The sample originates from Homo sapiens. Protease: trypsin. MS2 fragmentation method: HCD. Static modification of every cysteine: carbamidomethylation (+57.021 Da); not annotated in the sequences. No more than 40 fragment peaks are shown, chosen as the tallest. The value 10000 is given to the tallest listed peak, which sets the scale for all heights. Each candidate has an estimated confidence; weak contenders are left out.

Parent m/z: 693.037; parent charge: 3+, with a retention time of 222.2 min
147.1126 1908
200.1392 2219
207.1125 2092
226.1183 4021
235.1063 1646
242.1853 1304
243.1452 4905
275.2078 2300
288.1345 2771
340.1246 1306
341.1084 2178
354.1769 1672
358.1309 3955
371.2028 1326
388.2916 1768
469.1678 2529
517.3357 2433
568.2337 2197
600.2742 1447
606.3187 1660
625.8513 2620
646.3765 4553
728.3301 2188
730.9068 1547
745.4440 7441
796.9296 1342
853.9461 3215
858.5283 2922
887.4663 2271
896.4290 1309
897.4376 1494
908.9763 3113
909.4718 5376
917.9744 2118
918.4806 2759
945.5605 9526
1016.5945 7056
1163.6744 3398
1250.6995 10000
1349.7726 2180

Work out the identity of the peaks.
147.1126: y1 | 207.1125: internal SF-CO | 226.1183: b2-NH3 | 235.1063: internal SF | 242.1853: internal LK | 243.1452: b2 | 275.2078: y2 | 354.1769: b3-NH3 | 371.2028: b3 | 388.2916: y3 | 517.3357: y4 | 600.2742: b5 | 625.8513: y11++ | 646.3765: y5 | 728.3301: b6 | 730.9068: y13-NH3++ | 745.4440: y6 | 796.9296: y14++ | 853.9461: y15++ | 858.5283: y7 | 896.4290: b8-H2O | 897.4376: b8-H2O isotope | 908.9763: y16-H2O++ | 909.4718: y16-NH3++ | 917.9744: y16++ | 918.4806: y16++ isotope | 945.5605: y8 | 1016.5945: y9 | 1163.6744: y10 | 1250.6995: y11 | 1349.7726: y12

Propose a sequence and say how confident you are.
(+43.01)-AKQNDQVSFASLVEELKK
Chance of being right: 99%